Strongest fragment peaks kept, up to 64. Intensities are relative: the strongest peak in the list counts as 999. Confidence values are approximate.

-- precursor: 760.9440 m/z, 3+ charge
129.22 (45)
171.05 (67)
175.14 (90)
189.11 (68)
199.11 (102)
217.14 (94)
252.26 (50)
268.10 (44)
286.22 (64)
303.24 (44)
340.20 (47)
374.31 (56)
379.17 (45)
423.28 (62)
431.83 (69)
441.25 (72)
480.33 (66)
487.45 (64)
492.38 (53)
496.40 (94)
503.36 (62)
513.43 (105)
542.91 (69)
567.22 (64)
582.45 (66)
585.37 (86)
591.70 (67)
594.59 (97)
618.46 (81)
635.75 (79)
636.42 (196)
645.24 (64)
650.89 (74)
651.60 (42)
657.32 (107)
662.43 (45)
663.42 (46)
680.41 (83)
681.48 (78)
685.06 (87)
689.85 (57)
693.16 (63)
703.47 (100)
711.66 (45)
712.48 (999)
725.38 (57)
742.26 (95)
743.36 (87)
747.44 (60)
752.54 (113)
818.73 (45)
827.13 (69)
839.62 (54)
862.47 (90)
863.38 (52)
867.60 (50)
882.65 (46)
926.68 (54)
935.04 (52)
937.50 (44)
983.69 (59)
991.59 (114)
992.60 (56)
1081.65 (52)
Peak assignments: 175.14: y1, 503.36: y4, 252.26: y4²⁺, 618.46: y5, 747.44: y6, 374.31: y6²⁺, 862.47: y7, 431.83: y7²⁺, 991.59: y8, 496.40: y8²⁺, 217.14: b2, 594.59: y10-H3PO4²⁺, 685.06: y11-H2O²⁺, 752.54: y13-H3PO4²⁺, 199.11: b2-H2O, 286.22: b3-H3PO4, 189.11: a2, 863.38: y7 iso1, 992.60: y8 iso1
Peptide call: ESS[+79.9663]ES[+79.9663]TNTT[+79.9663]IEDEDTKVR (20%); ESS[+79.9663]ESTNT[+79.9663]T[+79.9663]IEDEDTKVR (10%); ESSES[+79.9663]TNT[+79.9663]T[+79.9663]IEDEDTKVR (10%); ESS[+79.9663]ES[+79.9663]T[+79.9663]NTTIEDEDTKVR (10%)
Same sequence; the site is what is uncertain.
Precursor neutral mass: 2279.810 Da

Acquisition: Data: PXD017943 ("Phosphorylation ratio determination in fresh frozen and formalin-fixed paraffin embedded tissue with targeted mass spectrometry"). Species: Homo sapiens. The sample: material: fresh frozen brain tissue; clinical group: normal brain. Mass spectrometer: Orbitrap Fusion Lumos. Low-resolution MS/MS; allow 0.5 m/z on fragment masses.